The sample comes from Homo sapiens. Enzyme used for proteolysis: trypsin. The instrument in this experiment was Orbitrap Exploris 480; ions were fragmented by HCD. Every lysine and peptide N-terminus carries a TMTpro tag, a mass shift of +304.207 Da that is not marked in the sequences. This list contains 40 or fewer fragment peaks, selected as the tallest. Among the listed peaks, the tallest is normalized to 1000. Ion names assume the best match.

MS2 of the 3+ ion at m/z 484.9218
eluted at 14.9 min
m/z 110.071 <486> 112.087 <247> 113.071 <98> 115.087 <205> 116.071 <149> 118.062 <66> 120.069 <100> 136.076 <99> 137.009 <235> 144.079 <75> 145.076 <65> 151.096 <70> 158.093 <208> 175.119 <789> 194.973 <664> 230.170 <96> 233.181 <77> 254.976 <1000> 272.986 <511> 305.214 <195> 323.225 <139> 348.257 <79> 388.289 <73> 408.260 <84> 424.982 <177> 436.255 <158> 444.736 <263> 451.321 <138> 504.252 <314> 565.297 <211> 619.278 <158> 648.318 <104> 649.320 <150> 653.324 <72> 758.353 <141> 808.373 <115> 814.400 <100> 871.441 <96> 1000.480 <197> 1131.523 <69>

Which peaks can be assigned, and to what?
| m/z | ion |
|---|---|
| 175.119 | y1 |
| 504.252 | y4 |
| 619.278 | y5 |
| 444.736 | y7²⁺ |
| 436.255 | b1 |
| 565.297 | b2 |
| 158.093 | y1-NH3 |
| 758.353 | y6-NH3 |
| 871.441 | y7-NH3 |
| 1000.480 | y8-NH3 |
| 408.260 | a1 |
| 112.087 | immonium R-NH3 |
| 305.214 | tag ion |

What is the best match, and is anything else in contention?
MELRDNNTR
Probability correct: 0.99

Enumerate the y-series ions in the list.
y1, y4, y5 and y7.

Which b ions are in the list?
b1 and b2.

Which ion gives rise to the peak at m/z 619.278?
You are looking at y5 at m/z 619.278, which corresponds to the last 5 residues (DNNTR), charge 1+.